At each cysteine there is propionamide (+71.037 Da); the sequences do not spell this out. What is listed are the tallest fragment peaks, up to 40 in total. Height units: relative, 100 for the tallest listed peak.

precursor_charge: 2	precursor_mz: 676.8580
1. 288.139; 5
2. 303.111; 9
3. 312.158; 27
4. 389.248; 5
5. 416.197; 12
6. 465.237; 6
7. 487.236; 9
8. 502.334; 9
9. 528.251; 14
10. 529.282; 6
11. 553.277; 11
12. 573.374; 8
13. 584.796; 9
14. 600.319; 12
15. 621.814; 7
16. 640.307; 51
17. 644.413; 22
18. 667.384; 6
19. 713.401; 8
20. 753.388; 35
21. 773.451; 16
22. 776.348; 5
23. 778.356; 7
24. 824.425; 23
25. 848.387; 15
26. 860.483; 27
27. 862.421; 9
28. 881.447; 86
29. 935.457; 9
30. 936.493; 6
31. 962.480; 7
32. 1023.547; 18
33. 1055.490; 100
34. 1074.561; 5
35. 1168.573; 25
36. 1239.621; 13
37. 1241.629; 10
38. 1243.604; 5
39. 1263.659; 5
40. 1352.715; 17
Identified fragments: 1055.49 (y(9)+) | 881.45 (y(8)+) | 640.31 (y(5)+) | 753.39 (y(6)+) | 1168.57 (y(10)+) | 824.43 (y(7)+) | 528.25 (y(9)++) | 1239.62 (y(11)+) | 600.32 (b(6)+) | 416.20 (int. AICG) | 553.28 (y(4)+) | 584.80 (y(10)++) | 303.11 (int. CGA) | 713.40 (b(7)+) | 529.28 (b(5)+) | 465.24 (int. ISTY) | 288.14 (int. IC)
Putative peptide: IAICGAISTYNR
How sure: 99%
Mods: only the fixed ones; Calculated mass: 1351.6918 Da; Share of listed intensity explained: 62%; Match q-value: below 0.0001; Species: Homo sapiens; Stretches of unproven order: T9-R12

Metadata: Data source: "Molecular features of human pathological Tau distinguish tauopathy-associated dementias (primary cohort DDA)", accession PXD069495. Sample source (organism): Homo sapiens. Sample conditions: material: cerebral cortex; clinical group: chronic traumatic encephalopathy; extract: sarkosyl-insoluble fraction. The digest was prepared with trypsin. Measurements were performed with timsTOF Pro as the instrument.